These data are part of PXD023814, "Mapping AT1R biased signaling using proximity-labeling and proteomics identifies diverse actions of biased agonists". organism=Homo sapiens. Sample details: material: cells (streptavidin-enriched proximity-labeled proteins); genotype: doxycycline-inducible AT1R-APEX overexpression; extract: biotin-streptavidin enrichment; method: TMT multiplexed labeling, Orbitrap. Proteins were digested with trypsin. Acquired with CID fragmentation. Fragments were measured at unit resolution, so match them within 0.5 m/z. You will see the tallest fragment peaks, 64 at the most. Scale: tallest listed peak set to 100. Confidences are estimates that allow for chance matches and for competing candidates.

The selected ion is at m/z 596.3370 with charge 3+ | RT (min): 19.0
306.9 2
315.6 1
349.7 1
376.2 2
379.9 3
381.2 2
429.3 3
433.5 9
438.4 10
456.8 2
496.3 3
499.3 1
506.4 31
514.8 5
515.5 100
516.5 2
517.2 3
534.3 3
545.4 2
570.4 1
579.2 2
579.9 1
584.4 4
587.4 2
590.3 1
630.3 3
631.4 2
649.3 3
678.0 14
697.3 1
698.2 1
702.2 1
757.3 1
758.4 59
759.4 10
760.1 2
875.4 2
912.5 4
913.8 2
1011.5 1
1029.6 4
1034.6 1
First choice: [TMT6plex]-SVTLQPGPEDTGK[TMT6plex]
Confidence: secure
Alternatives: none found
Modified residues: a TMT 6/10/11-plex tag on the N-terminus and a TMT 6/10/11-plex tag on K13; Calculated mass: 1785.9878 Da; Share of listed intensity explained: 84%; Bonds covered: 6 of 12; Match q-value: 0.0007; Cleavage: one end was not made by the enzyme; Stretches of unproven order: S1-L4, P6-G7, P8-E9, G12-K13
Interpreted peaks:
433.5 y2
534.3 y3
649.3 y4
875.4 y6
438.4 y6^2+
1029.6 y8
515.5 y8^2+
630.3 b4
758.4 b5
912.5 b7
678.0 b11^2+
429.3 y6-H2O^2+
506.4 y8-H2O^2+
496.3 b8-H2O^2+
631.4 b4 isotope
759.4 b5 isotope